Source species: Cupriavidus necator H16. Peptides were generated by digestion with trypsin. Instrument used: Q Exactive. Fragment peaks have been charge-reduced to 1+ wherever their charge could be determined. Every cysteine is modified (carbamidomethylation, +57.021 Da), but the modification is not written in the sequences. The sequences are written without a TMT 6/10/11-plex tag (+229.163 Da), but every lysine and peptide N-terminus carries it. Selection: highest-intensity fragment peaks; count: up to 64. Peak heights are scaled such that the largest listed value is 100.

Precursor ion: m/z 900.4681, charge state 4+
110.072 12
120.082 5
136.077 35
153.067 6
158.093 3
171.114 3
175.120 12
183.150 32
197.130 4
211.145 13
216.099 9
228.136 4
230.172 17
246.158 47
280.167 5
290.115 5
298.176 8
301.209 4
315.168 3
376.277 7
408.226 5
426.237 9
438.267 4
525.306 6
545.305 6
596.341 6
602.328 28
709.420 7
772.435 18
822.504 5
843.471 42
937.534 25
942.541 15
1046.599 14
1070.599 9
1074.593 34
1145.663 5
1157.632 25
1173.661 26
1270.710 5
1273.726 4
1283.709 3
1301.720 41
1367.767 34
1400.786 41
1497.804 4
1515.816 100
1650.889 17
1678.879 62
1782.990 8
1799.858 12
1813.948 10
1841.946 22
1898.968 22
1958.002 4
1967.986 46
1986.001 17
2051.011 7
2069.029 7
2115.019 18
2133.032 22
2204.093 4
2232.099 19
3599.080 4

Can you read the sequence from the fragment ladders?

Precursor m/z 900.4681, charge 4+, neutral mass 3597.843 Da.

y ions read from the C-terminal end; the starting point is water plus a proton (19.018):
y1 175.120: +156.102 = R
y2 246.158: +71.038 = A
y ion 545.305: +299.147 = a gap (could be L/I + W, in either order)
y ion 602.328: +57.023 = G
y ion 772.435: +170.107 = a gap (could be A + V, or G + L/I, in either order)
y ion 843.471: +71.036 = A
y ion 942.541: +99.070 = V
y ion 1070.599: +128.058 = Q
y ion 1157.632: +87.033 = S
y ion 1270.710: +113.078 = L/I
y ion 1367.767: +97.057 = P
Difference between MH+ and the last y ion: 2231.08 = a gap of unknown composition

b series, N-terminal residue first, counted from a proton (1.007):
b1 301.209: +300.202 = A with the terminal +229.16
b2 438.267: +137.058 = H
b4 596.341: +158.074 = a gap (could be A + S, or G + T, in either order)
b5 709.420: +113.079 = L/I
b6 822.504: +113.084 = L/I
b7 937.534: +115.030 = D
b8 1074.593: +137.059 = H
b9 1173.661: +99.068 = V
b10 1301.720: +128.059 = Q
b11 1400.786: +99.066 = V
b12 1515.816: +115.030 = D
b13 1678.879: +163.063 = Y
b14 1841.946: +163.067 = Y
b15 1898.968: +57.022 = G
b16 1986.001: +87.033 = S
b17 2133.032: +147.031 = M(+15.99)
b18 2232.099: +99.067 = V

Together the steps give AH{158.074}LLDHVQVDYYGSM[Oxidation]VPLSQVA{170.107}G{299.147}AR, with each open stretch written as its mass. Each L may be isoleucine.

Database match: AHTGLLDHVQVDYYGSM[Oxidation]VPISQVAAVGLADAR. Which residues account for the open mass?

158.074: TG, 158.069 by calculation
170.107: AV, 170.106 by calculation
299.147: LAD, 299.148 by calculation
Calculated mass 3597.845 Da; observed 3597.843 Da.

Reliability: high, 99%
Labelled peaks: 175.120 is y1, 246.158 is y2, 545.305 is y5, 602.328 is y6, 772.435 is y8, 843.471 is y9, 942.541 is y10, 1070.599 is y11, 1157.632 is y12, 1270.710 is y13, 1367.767 is y14, 301.209 is b1, 438.267 is b2, 596.341 is b4, 709.420 is b5, 822.504 is b6, 937.534 is b7, 1074.593 is b8, 1173.661 is b9, 1301.720 is b10, 1400.786 is b11, 1515.816 is b12, 1678.879 is b13, 1841.946 is b14, 1898.968 is b15, 1986.001 is b16, 2133.032 is b17, 2232.099 is b18, 158.093 is y1-NH3, 1283.709 is b10-H2O, 1497.804 is b12-H2O, 1967.986 is b16-H2O, 2069.029 is b17-CH4SO, 2115.019 is b17-H2O, 1046.599 is a8, 1145.663 is a9, 1273.726 is a10, 1650.889 is a13, 1813.948 is a14, 1958.002 is a16, 171.114 is int(GL), 183.150 is int(PI-CO), 197.130 is int(VP), 211.145 is int(PI), 216.099 is int(SQ), 228.136 is int(VQ), 280.167 is int(PIS-H2O), 298.176 is int(PIS), 315.168 is int(SQV), 426.237 is int(PISQ), 525.306 is int(PISQV), 110.072 is imm H, 136.077 is imm Y, 230.172 is cleaved tag